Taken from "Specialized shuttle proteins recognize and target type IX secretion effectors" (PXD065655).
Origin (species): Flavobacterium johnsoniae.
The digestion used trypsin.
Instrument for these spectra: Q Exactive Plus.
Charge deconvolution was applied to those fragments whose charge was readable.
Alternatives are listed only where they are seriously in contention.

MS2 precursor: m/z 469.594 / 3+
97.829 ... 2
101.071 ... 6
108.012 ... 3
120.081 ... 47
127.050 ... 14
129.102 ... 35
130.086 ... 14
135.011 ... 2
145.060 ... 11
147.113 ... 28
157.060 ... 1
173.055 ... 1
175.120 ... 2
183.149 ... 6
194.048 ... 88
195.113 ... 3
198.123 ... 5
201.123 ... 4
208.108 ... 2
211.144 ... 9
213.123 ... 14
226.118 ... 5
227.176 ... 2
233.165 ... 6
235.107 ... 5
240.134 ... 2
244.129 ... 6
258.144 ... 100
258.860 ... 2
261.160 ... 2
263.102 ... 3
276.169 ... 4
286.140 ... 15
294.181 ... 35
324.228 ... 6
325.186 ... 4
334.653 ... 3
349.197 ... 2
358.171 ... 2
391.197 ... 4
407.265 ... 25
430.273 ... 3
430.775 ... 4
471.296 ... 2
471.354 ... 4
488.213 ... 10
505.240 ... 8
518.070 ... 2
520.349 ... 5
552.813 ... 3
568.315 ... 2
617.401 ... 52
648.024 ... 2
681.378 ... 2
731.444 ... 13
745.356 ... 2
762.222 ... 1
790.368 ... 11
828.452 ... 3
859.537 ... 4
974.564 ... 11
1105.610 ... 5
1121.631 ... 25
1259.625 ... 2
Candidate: D(+57.02)LFDKNPLLFK
Probability correct: 50%
Close rivals: (+57.02)-DLFDKNPLLFK, probability 35%
Protein: Ppx/GppA phosphatase family protein (SAMN05444388_10119, A0A1M5FMY7)
Precursor neutral mass: 1405.760 Da
Assigned peaks, taking the likeliest candidate: 120.081 is imm(F) | 129.102 is y1-H2O | 130.086 is y1-NH3 | 145.060 is a1 | 147.113 is y1 | 183.149 is int. PL-CO | 211.144 is int. PL | 227.176 is int. LL | 233.165 is int. LF-CO | 235.107 is int. FD-CO | 244.129 is int. DK | 258.144 is a2 | 261.160 is int. LF | 263.102 is int. FD | 276.169 is y2-H2O | 286.140 is b2 | 294.181 is y2 | 324.228 is int. PLL | 325.186 is int. NPL | 358.171 is int. DKN | 391.197 is int. FDK | 407.265 is y3 | 430.273 is y7++ | 471.296 is int. PLLF | 505.240 is int. FDKN | 520.349 is y4 | 617.401 is y5 | 731.444 is y6 | 790.368 is b6 | 859.537 is y7 | 974.564 is y8 | 1121.631 is y9